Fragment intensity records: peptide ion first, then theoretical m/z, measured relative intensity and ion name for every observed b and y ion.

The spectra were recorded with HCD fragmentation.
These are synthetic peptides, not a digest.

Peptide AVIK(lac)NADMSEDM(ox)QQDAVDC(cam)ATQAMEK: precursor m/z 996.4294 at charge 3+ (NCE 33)
478.233 ... 999 "y4"
915.460 ... 850 "b8"
147.113 ... 834 "y1"
707.339 ... 771 "y6"
1246.562 ... 747 "b11"
407.196 ... 744 "y3"
276.155 ... 563 "y2"
784.420 ... 519 "b7"
778.376 ... 517 "y7"
606.292 ... 434 "y5"
171.113 ... 425 "b2"
598.356 ... 423 "b5"
484.313 ... 369 "b4"
1002.492 ... 339 "b9"
669.393 ... 336 "b6"
284.197 ... 334 "b3"
1131.535 ... 219 "b10"

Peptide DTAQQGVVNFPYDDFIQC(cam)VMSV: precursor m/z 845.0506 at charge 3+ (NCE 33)
205.118 ... 999 "y2"
700.326 ... 347 "b7"
336.159 ... 331 "y3"
416.178 ... 252 "b4"
1060.506 ... 221 "b10"
217.082 ... 126 "b2"
118.086 ... 123 "y1"

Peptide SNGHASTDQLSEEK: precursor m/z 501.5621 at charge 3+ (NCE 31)
492.230 ... 999 "y4"
147.113 ... 576 "y1"
605.314 ... 411 "y5"
770.306 ... 289 "b8"
276.155 ... 267 "y2"
898.365 ... 224 "b9"
467.200 ... 220 "b5"
733.373 ... 170 "y6"
655.279 ... 139 "b7"
202.082 ... 133 "b2"
614.265 ... 128 "b12²⁺"
405.198 ... 105 "y3"
848.400 ... 53 "y7"
385.657 ... 53 "b8²⁺"
449.686 ... 19 "b9²⁺"
949.447 ... 16 "y8"
396.163 ... 7 "b4"

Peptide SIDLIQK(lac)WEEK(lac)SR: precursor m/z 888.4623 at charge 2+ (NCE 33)
316.150 ... 999 "b3"
1234.606 ... 786 "y8"
906.432 ... 659 "y6"
1106.548 ... 608 "y7"
175.119 ... 514 "y1"
201.123 ... 384 "b2"
429.234 ... 377 "b4"
1347.690 ... 343 "y9"
720.352 ... 298 "y5"
591.310 ... 221 "y4"
462.267 ... 158 "y3"
262.151 ... 132 "y2"
1575.801 ... 87 "y11"
870.493 ... 84 "b7"
1460.774 ... 58 "y10"
542.318 ... 43 "b5"
674.349 ... 31 "y9²⁺"

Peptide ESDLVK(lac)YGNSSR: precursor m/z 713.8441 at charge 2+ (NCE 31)
883.427 ... 999 "y7"
683.311 ... 779 "y6"
520.247 ... 442 "y5"
982.495 ... 330 "y8"
175.119 ... 328 "y1"
332.109 ... 304 "b3"
445.193 ... 179 "b4"
463.226 ... 113 "y4"
1095.579 ... 93 "y9"
544.261 ... 92 "b5"
262.151 ... 58 "y2"
349.183 ... 54 "y3"
442.217 ... 51 "y7²⁺"
1210.606 ... 42 "y10"
744.377 ... 41 "b6"
217.082 ... 41 "b2"
491.751 ... 37 "y8²⁺"
548.293 ... 19 "y9²⁺"
964.462 ... 12 "b8"
1078.505 ... 7 "b9"
1297.638 ... 3 "y11"

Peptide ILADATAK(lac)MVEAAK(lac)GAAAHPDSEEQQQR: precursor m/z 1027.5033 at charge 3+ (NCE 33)
1116.492 ... 999 "y9"
1427.667 ... 453 "y26²⁺"
1113.016 ... 357 "y20²⁺"
227.175 ... 310 "b2"
1253.551 ... 289 "y10"
1047.496 ... 284 "y19²⁺"
904.412 ... 239 "y7"
1213.074 ... 218 "y21²⁺"
1523.683 ... 210 "y14"
997.962 ... 200 "y18²⁺"
1324.588 ... 196 "y11"
175.119 ... 180 "y1"
897.922 ... 173 "y16²⁺"
1248.593 ... 169 "y22²⁺"
1299.117 ... 165 "y23²⁺"
1395.625 ... 144 "y12"
862.403 ... 141 "y15²⁺"
933.440 ... 128 "y17²⁺"
762.345 ... 103 "y14²⁺"
688.337 ... 101 "y5"
1019.439 ... 80 "y8"
559.295 ... 77 "y4"
303.178 ... 76 "y2"
413.239 ... 76 "b4"
431.236 ... 74 "y3"
1334.635 ... 63 "y24²⁺"
627.279 ... 58 "y10²⁺"
1723.799 ... 55 "y15"
298.213 ... 48 "b3"
1794.837 ... 45 "y16"
698.316 ... 42 "y12²⁺"
1466.662 ... 41 "y13"
1392.149 ... 37 "y25²⁺"
733.835 ... 36 "y13²⁺"
1865.874 ... 35 "y17"
656.361 ... 34 "b7"
856.477 ... 33 "b8"
484.277 ... 29 "b5"
679.355 ... 27 "b13²⁺"
608.318 ... 27 "b11²⁺"
585.324 ... 26 "b6"
1286.666 ... 26 "b12"
558.749 ... 24 "y9²⁺"
817.380 ... 23 "y6"
1031.536 ... 18 "b20²⁺"

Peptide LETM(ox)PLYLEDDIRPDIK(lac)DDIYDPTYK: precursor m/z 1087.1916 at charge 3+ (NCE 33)
508.277 ... 999 "y4"
243.134 ... 337 "b2"
310.176 ... 286 "y2"
1385.179 ... 262 "y22²⁺"
344.182 ... 213 "b3"
1198.579 ... 120 "y19²⁺"
147.113 ... 115 "y1"
962.489 ... 112 "y15²⁺"
1014.478 ... 104 "y8"
411.224 ... 96 "y3"

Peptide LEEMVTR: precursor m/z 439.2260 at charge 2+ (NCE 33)
635.318 ... 999 "y5"
764.361 ... 541 "y6"
175.119 ... 514 "y1"
506.276 ... 365 "y4"
243.134 ... 240 "b2"
375.235 ... 176 "y3"
276.167 ... 136 "y2"
372.177 ... 34 "b3"
318.163 ... 10 "y5²⁺"
253.641 ... 7 "y4²⁺"

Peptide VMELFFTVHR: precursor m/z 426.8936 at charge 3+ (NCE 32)
659.362 ... 999 "y5"
806.431 ... 808 "y6"
512.294 ... 675 "y4"
175.119 ... 575 "y1"
312.178 ... 400 "y2"
411.246 ... 378 "y3"
403.719 ... 323 "y6²⁺"
231.116 ... 312 "b2"
919.515 ... 222 "y7"
330.185 ... 146 "y5²⁺"
460.261 ... 119 "y7²⁺"
360.159 ... 92 "b3"
256.651 ... 89 "y4²⁺"
590.303 ... 85 "y9²⁺"
1048.557 ... 74 "y8"
620.311 ... 61 "b5"
156.593 ... 14 "y2²⁺"

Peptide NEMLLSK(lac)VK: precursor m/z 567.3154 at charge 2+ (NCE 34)
646.413 ... 999 "y5"
759.497 ... 975 "y6"
533.329 ... 838 "y4"
375.133 ... 812 "b3"
488.217 ... 351 "b4"
1019.581 ... 290 "y8"
147.113 ... 280 "y1"
601.301 ... 147 "b5"

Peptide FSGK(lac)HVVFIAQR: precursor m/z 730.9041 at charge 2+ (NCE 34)
733.436 ... 999 "y6"
832.504 ... 796 "y7"
969.563 ... 742 "y8"
634.367 ... 436 "y5"
629.304 ... 279 "b5"
175.119 ... 252 "y1"
728.373 ... 222 "b6"
374.215 ... 219 "y3"
485.285 ... 190 "y8²⁺"
487.299 ... 161 "y4"
657.370 ... 125 "y11²⁺"
827.441 ... 114 "b7"
613.854 ... 97 "y10²⁺"
492.245 ... 89 "b4"
1226.700 ... 82 "y10"
235.108 ... 80 "b2"
974.509 ... 71 "b8"
585.343 ... 49 "y9²⁺"
303.178 ... 42 "y2"
1087.594 ... 29 "b9"
1169.679 ... 25 "y9"
1313.732 ... 23 "y11"
1158.631 ... 18 "b10"
1286.689 ... 10 "b11"
292.129 ... 5 "b3"